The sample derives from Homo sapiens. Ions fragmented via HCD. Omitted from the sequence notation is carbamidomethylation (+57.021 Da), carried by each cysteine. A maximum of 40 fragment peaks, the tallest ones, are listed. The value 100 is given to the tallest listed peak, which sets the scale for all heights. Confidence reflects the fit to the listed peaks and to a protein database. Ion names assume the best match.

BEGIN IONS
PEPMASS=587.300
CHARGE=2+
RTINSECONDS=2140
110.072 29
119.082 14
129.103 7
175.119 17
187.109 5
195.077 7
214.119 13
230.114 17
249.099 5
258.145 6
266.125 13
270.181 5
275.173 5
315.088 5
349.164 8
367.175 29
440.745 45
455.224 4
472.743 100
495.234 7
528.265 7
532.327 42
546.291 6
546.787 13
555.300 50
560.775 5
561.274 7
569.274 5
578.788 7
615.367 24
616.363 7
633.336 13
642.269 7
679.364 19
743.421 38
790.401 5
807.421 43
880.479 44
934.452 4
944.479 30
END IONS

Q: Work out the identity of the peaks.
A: 175.119 y1 | 532.327 y4 | 679.364 y5 | 807.421 y6 | 944.479 y7 | 472.743 y7++ | 230.114 b2 | 367.175 b3 | 495.234 b4 | 642.269 b5 | 615.367 y5-CH4SO | 743.421 y6-CH4SO | 790.401 y6-NH3 | 880.479 y7-CH4SO | 440.745 y7-CH4SO++ | 528.265 y8-NH3++ | 349.164 b3-H2O | 555.300 p-CH4SO++ | 578.788 p-NH3++ | 266.125 internal-QH | 110.072 H immonium

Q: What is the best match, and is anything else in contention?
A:
* TQHQM(+15.99)PLFR - very strong, 99%

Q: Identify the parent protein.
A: Sentrin-specific protease 2 (SENP2, Q9HC62), residues 568 to 576.

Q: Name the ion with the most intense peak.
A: The peak at m/z 472.743 is the ion y7++, which here means the last 7 residues (HQMPLFR), charge 2+.

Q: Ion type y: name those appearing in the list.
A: y1, y4, y5, y6 and y7.